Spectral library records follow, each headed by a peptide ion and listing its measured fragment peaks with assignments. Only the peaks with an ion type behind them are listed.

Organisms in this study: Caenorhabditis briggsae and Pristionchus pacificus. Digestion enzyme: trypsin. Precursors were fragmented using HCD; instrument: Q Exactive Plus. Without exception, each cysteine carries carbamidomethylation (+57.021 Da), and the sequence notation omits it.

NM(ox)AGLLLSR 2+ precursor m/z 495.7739
86.097 | 100 <imm(L/I)> / 87.056 | 12 <a1> / 104.054 | 6 <imm(M)> / 158.092 | 4 <y1-NH3>
175.119 | 13 <y1> / 198.087 | 10 <b2-CH4SO> / 245.059 | 8 <b2-NH3> / 262.086 | 47 <b2>
262.152 | 9 <y2> / 269.125 | 6 <b3-CH4SO> / 333.122 | 5 <b3> / 375.234 | 16 <y3>
406.755 | 5 <y8-CH4SO(2+)> / 438.752 | 6 <y8(2+)> / 463.775 | 10 <precursor-CH4SO(2+)> / 488.319 | 20 <y4>
601.402 | 9 <y5> / 658.426 | 42 <y6> / 729.465 | 49 <y7>
Est. probability: 0.99

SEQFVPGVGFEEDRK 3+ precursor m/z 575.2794
120.081 | 16 <imm(F)> / 129.103 | 6 <y1-H2O> / 130.086 | 2 <y1-NH3> / 147.113 | 7 <y1>
155.082 | 6 <PG internal> / 189.087 | 24 <a2> / 197.129 | 2 <VP internal> / 199.072 | 2 <b2-H2O>
217.082 | 21 <b2> / 219.149 | 7 <FV-CO internal> / 247.144 | 2 <FV internal> / 248.140 | 4 <QF-CO internal>
254.151 | 4 <VPG internal> / 276.134 | 9 <QF internal> / 303.214 | 4 <y2> / 311.171 | 2 <PGVG internal>
327.129 | 3 <b3-H2O> / 345.141 | 10 <b3> / 375.204 | 9 <QFV internal> / 418.239 | 3 <y3>
440.714 | 4 <y7(2+)> / 474.200 | 2 <b4-H2O> / 492.212 | 4 <b4> / 518.755 | 3 <y9(2+)>
547.281 | 2 <y4> / 558.277 | 5 <y10-H2O(2+)> / 567.284 | 100 <y10(2+)> / 616.817 | 15 <y11(2+)>
676.326 | 5 <y5> / 690.361 | 7 <y12(2+)> / 745.374 | 4 <y13-H2O(2+)> / 745.870 | 11 <y13-NH3(2+)>
754.385 | 3 <y13(2+)> / 823.400 | 2 <y6> / 880.416 | 13 <y7> / 979.482 | 2 <y8>
1036.513 | 4 <y9> / 1133.559 | 24 <y10>
Est. probability: 0.99